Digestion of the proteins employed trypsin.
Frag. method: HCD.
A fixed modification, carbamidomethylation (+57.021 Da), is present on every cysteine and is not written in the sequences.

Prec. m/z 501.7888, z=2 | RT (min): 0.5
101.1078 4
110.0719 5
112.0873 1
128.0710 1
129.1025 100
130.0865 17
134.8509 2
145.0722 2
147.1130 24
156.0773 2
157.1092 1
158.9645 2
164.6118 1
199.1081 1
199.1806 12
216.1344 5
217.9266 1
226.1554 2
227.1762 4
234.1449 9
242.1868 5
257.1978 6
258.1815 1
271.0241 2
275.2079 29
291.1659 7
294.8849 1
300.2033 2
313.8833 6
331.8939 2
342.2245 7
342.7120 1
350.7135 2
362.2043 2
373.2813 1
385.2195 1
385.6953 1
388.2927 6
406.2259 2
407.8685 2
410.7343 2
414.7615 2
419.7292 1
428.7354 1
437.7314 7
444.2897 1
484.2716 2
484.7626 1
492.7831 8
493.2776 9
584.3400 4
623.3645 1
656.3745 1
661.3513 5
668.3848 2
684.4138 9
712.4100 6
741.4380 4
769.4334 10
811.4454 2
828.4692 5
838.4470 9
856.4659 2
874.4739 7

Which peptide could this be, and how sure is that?
KGRPTTAGSK
Posterior probability: 99%

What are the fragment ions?
147.11 is y1 +K, 234.14 is y2 +S, 291.17 is y3 +G, 362.20 is y4 +A, 661.35 is y7 +PTT, 874.47 is y9 +GR, 342.22 is b3 +KGR, 712.41 is b7, 769.43 is b8 +G, 385.22 is b8²⁺, 856.47 is b9 +S, 428.74 is b9²⁺, 129.10 is y1-H2O, 130.09 is y1-NH3, 216.13 is y2-H2O, 623.36 is b6-H2O, 838.45 is b9-H2O, 419.73 is b9-H2O²⁺, 101.11 is a1, 684.41 is a7, 741.44 is a8, 828.47 is a9, 492.78 is p-H2O²⁺, 493.28 is p-NH3²⁺, 112.09 is immonium R-NH3